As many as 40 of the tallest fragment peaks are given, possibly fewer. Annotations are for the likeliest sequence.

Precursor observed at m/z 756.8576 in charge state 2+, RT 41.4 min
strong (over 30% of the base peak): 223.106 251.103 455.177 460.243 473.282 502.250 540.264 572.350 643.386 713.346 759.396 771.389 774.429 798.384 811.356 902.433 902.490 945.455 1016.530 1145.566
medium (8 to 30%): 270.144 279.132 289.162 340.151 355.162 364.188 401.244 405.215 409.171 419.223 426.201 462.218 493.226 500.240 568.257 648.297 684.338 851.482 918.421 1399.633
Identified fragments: 419.223 -> y4, 684.338 -> y6, 798.384 -> y7, 945.455 -> y8, 340.151 -> b3, 455.177 -> b4, 568.257 -> b5, 811.356 -> b7-H2O, 540.264 -> a5
Rank 1: (-17.03)-QDLDIFNQHSQGK, almost certain, 99%
Modified residues: cyclisation to pyroglutamate on the N-terminus
Mass error: +0.1 ppm
Explained intensity: 27%
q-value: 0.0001
Order not shown by the fragments: Q1-L3, Q8-H9, S10-K13

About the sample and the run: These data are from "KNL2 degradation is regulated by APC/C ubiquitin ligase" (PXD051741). Origin (species): Arabidopsis thaliana. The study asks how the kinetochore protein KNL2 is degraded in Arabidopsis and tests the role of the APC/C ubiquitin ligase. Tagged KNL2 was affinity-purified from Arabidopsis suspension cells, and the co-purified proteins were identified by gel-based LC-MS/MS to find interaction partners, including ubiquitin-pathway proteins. Enzyme: trypsin. Spectra were acquired on maXis.